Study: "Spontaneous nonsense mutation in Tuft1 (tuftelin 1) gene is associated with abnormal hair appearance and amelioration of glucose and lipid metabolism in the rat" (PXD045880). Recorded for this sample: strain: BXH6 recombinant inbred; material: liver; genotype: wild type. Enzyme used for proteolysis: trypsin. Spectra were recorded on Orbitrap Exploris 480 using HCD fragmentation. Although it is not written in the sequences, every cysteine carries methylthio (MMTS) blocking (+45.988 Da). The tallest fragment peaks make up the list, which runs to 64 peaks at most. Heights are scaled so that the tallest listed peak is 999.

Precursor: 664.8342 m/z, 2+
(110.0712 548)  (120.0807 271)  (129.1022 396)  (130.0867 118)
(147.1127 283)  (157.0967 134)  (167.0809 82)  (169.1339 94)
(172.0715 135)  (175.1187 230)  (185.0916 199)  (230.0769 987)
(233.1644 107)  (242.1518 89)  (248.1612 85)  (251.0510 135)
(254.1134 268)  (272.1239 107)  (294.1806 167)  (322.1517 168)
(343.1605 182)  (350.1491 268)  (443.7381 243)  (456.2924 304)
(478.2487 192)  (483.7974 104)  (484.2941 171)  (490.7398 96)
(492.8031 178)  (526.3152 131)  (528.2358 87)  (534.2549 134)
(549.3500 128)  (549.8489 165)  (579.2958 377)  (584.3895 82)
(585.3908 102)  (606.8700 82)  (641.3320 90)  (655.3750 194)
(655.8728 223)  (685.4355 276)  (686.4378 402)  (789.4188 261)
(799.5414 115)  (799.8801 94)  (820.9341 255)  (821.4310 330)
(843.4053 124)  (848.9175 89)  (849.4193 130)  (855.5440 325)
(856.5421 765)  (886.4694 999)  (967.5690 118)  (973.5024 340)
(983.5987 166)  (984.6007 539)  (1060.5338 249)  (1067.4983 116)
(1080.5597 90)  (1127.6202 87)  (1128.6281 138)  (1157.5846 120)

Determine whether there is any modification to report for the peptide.
No, nothing to report.

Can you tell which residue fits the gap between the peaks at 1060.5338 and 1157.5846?
Subtraction gives 97.0508, which matches the residue mass of proline (P) (97.0528).

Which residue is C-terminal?
The residue is lysine (K).

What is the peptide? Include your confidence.
GNPSSPPVVDTMK [very high, 99%]

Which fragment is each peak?
y8+ (886.4694) | y1-H2O+ (129.1022) | y11++ (579.2958) | y9+ (973.5024) | y1+ (147.1127) | internal PSS-H2O (254.1134) | y7+ (789.4188) | y10+ (1060.5338) | y8++ (443.7381) | y9-H2O++ (478.2487) | internal PPV (294.1806) | b2+ (172.0715) | y11+ (1157.5846) | y1-NH3+ (130.0867) | internal PSS (272.1239)